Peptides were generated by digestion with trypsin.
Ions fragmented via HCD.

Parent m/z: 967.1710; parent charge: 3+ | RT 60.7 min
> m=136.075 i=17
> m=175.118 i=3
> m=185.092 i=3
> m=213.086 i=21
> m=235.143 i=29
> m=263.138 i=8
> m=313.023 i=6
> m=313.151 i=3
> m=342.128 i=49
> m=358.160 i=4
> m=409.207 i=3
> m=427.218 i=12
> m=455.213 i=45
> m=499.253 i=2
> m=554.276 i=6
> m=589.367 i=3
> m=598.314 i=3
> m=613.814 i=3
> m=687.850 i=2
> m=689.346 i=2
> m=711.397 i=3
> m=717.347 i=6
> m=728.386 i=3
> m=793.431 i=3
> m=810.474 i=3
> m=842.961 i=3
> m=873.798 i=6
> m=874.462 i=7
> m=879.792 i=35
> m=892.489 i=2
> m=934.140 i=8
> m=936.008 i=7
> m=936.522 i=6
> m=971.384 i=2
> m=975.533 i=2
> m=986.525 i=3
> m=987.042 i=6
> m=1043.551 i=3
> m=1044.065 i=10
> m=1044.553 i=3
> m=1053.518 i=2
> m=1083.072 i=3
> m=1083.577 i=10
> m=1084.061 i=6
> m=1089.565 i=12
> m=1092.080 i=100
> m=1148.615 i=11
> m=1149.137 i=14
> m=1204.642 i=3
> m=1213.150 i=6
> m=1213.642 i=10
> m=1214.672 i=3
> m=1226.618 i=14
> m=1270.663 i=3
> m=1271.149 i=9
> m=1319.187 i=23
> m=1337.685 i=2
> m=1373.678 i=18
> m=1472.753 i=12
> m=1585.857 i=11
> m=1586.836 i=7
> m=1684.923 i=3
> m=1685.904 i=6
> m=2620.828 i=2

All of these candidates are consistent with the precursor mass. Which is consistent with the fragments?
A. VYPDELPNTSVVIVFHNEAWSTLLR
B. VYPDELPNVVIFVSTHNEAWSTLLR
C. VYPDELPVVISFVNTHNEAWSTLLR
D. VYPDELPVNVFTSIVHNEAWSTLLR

A = VYPDELPNTSVVIVFHNEAWSTLLR.

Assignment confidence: very strong, 99%
Matched peaks:
136.075 → imm Y
175.118 → y1
185.092 → PD-CO internal
213.086 → PD internal
235.143 → a2
263.138 → b2
313.151 → PNT internal
342.128 → PDE internal
358.160 → DEL internal
455.213 → PDEL internal
499.253 → PNTSV internal
589.367 → y5
598.314 → PNTSVV internal
613.814 → y10²⁺
689.346 → a6
717.347 → b6
728.386 → y12-NH3²⁺
793.431 → y13²⁺
842.961 → y14²⁺
879.792 → y23³⁺
892.489 → y15²⁺
934.140 → y24³⁺
936.008 → y16²⁺
975.533 → y8
986.525 → y17²⁺
1043.551 → y18²⁺
1083.072 → y19-H2O²⁺
1083.577 → y19-NH3²⁺
1089.565 → y9
1092.080 → y19²⁺
1148.615 → y20²⁺
1204.642 → y21-NH3²⁺
1213.150 → y21²⁺
1213.642 → y21²⁺ M+1
1226.618 → y10
1270.663 → y22²⁺
1319.187 → y23²⁺
1373.678 → y11
1472.753 → y12
1585.857 → y13
1684.923 → y14